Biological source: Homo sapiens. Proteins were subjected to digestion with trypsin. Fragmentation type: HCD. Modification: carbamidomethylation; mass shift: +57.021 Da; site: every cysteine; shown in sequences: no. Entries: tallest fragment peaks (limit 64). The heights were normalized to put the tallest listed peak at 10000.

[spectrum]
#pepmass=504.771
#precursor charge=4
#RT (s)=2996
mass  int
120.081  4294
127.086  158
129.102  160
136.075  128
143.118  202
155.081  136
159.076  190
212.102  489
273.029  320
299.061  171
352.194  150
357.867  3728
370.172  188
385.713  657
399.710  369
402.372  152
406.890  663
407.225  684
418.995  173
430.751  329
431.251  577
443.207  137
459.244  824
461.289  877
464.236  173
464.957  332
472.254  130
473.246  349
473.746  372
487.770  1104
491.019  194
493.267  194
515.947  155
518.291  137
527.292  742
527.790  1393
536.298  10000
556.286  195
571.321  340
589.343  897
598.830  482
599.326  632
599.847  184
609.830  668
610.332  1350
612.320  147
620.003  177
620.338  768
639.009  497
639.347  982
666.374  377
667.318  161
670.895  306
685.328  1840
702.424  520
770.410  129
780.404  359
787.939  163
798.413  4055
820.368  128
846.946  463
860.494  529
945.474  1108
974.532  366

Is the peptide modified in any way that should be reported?
Negative.

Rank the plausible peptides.
TGFHLEIFPNGTIQGTRK
Reliability: near certain
Other candidates: none

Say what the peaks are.
589.343,y5+
702.424,y6+ +I
860.494,y8+ +GT
430.751,y8++
974.532,y9+ +N
487.770,y9++
536.298,y10++ +P
357.867,y10+++
609.830,y11++ +F
406.890,y11+++
666.374,y12++ +I
620.003,y16+++
639.009,y17+++ +G
159.076,b2+ +TG
443.207,b4+ +FH
556.286,b5+ +L
685.328,b6+ +E
798.413,b7+ +I
399.710,b7++
945.474,b8+ +F
473.246,b8++
129.102,y1-H2O+
527.292,y10-H2O++
527.790,y10-NH3++
667.318,b6-H2O+
780.404,b7-H2O+
464.236,b8-H2O++
212.102,PN internal
370.172,PNGT internal
472.254,IFPN internal
120.081,imm(F)
407.225,y11+++ 13C
473.746,b8++ 13C
639.347,y17+++ 13C

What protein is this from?
Fibroblast growth factor 9 (FGF9, P31371), residues 70 to 87.